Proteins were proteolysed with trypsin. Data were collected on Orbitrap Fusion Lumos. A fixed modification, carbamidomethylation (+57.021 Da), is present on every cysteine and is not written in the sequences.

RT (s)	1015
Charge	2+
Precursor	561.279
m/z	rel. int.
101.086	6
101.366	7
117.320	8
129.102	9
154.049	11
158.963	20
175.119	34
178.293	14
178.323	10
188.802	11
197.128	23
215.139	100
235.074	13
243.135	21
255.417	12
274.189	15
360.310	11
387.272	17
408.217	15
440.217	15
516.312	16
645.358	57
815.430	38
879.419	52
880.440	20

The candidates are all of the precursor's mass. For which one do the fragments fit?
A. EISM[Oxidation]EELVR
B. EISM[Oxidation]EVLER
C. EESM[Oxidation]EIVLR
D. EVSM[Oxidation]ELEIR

Which one? A, EISM[Oxidation]EELVR. The b and y ions that match come to 8 for A, 6 for B, 2 for C and 1 for D.

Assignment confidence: 99%
Marked peaks: 175.119 [y1], 274.189 [y2], 387.272 [y3], 516.312 [y4], 645.358 [y5], 879.419 [y7], 440.217 [y7++], 243.135 [b2], 815.430 [y7-CH4SO], 408.217 [y7-CH4SO++], 215.139 [a2], 235.074 [int SM[Oxidation]]